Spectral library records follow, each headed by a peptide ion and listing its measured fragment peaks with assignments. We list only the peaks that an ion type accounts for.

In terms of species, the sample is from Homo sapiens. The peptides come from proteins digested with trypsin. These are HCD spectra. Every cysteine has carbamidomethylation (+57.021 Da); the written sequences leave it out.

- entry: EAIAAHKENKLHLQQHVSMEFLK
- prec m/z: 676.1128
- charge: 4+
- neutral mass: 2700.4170
[671.8615, 999] b12++;[671.6111, 864] prec-H2O++++;[754.3826, 860] y6;[749.3990, 646] y18+++;[796.7627, 485] y20+++;[110.0717, 444] immonium H;[834.4538, 431] y21+++;[201.0873, 425] b2;[748.8878, 366] y12++;[667.3544, 355] y5
[853.4492, 353] y7;[173.0925, 334] a2;[773.0831, 330] y19+++;[147.1131, 304] y1;[129.1027, 302] y1-H2O;[130.0866, 254] y1-NH3;[847.4633, 225] b15-H2O++;[296.1615, 215] b3-H2O;[407.2658, 209] y3;[915.9884, 189] b16-H2O++
[680.3615, 184] y11++;[990.5098, 183] y8;[120.0812, 173] immonium F;[183.0769, 171] b2-H2O;[1055.0732, 166] y17++;[805.4290, 165] y13++;[367.1990, 164] b4-H2O;[260.1971, 149] y2;[703.7159, 141] y17+++;[594.3347, 139] b11-H2O++
[251.1506, 131] internal LH
Confidence: high

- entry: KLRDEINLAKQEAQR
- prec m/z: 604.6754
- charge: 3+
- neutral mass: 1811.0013
[631.3175, 999] y5;[759.4116, 811] y6;[869.4836, 584] b7;[830.4492, 525] y7;[175.1196, 492] y1;[503.2567, 443] y4;[374.2154, 333] y3;[614.2869, 314] y5-NH3;[426.7329, 272] b7-NH3++;[1053.5969, 272] b9
[252.1340, 238] y4++;[435.2464, 222] b7++;[642.3553, 186] b5;[852.4545, 179] b7-NH3
Confidence: high

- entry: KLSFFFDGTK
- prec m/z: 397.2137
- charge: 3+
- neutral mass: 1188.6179
[120.0813, 999] immonium F;[420.2097, 271] y4;[567.2785, 260] y5;[305.1828, 244] y3;[476.2880, 171] b4;[129.1028, 105] y1-H2O;[623.3568, 102] b5;[147.1133, 91] y1;[448.2930, 69] a4;[130.0868, 45] y1-NH3
[595.3638, 45] a5;[714.3474, 45] y6;[248.1611, 43] y2;[235.1086, 37] internal SF;[263.1031, 36] internal FD;[207.1139, 33] internal SF-CO;[242.1867, 32] b2;[402.1988, 32] y4-H2O;[329.2192, 32] b3;[549.2657, 30] y5-H2O
[287.1711, 28] y3-H2O;[284.1434, 26] y5++;[382.1761, 20] internal SFF;[230.1508, 19] y2-H2O
Confidence: high

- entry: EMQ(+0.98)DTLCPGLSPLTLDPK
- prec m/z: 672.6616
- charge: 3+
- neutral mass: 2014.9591
[244.1659, 999] y2;[783.4606, 635] y7;[540.3037, 550] internal PLTLD;[870.4997, 426] y8;[155.0819, 268] internal PG;[129.1026, 253] y1-H2O;[1040.6002, 164] y10;[1137.6581, 158] y11;[268.1657, 152] internal PGL;[226.1556, 141] y2-H2O
[879.3214, 130] b7;[573.3272, 126] y5;[686.4101, 122] y6;[211.1448, 119] internal PL;[355.1982, 117] internal PGLS;[183.1491, 63] internal PL-CO;[330.1660, 63] internal DTL;[147.1128, 62] y1;[312.1916, 59] internal PLT;[1033.4060, 59] b9
[294.1812, 52] internal PLT-H2O;[472.2814, 51] y4;[861.3155, 50] b7-H2O
Confidence: high

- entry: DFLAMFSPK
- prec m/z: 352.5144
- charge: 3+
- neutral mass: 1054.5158
[235.1086, 999] a2;[460.2572, 545] y4-H2O;[120.0815, 510] immonium F;[662.3359, 359] y6-H2O;[263.1036, 352] b2;[591.2983, 278] y5-H2O;[244.1665, 234] y2;[157.1342, 221] internal LA-CO;[376.1881, 213] b3;[313.1882, 129] y3-H2O
[185.1293, 114] internal LA;[331.2000, 64] y3;[157.0979, 61] y3-H2O++;[447.2269, 61] b4;[129.1029, 53] y1-H2O;[167.0819, 50] internal SP-H2O;[147.1134, 50] y1;[226.1557, 48] y2-H2O;[245.0928, 47] b2-H2O;[185.0931, 42] internal SP
[203.0855, 34] internal AM;[130.0865, 34] y1-NH3;[478.2675, 31] y4
Confidence: high

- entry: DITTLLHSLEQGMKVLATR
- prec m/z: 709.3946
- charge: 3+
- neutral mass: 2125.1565
[201.1236, 999] a2;[735.3990, 681] y13++;[791.9413, 396] y14++;[666.8699, 375] y12++;[949.5309, 367] y17++;[559.3577, 336] y5;[413.2033, 326] b4-H2O;[229.1186, 316] b2;[633.6912, 267] y17+++ isotope;[1332.7323, 266] y12
[460.2880, 248] y4;[875.5154, 220] y8;[899.0063, 203] y16++;[848.4841, 198] y15++;[687.4510, 191] y6;[1132.6182, 176] y10;[633.3568, 170] y17+++;[726.3922, 162] y13-H2O++;[526.2879, 158] b5-H2O;[1245.6970, 147] y11
[1003.5763, 137] y9;[110.0716, 128] immonium H;[330.1665, 119] b3;[312.1553, 110] b3-H2O;[251.1505, 109] internal LH;[347.2041, 105] y3;[544.3007, 94] b5;[599.6734, 93] y16+++;[493.7802, 92] y9-NH3++;[703.7233, 92] prec-NH3+++
[225.0986, 90] internal HS;[431.2158, 83] b4;[175.1192, 77] y1
Confidence: high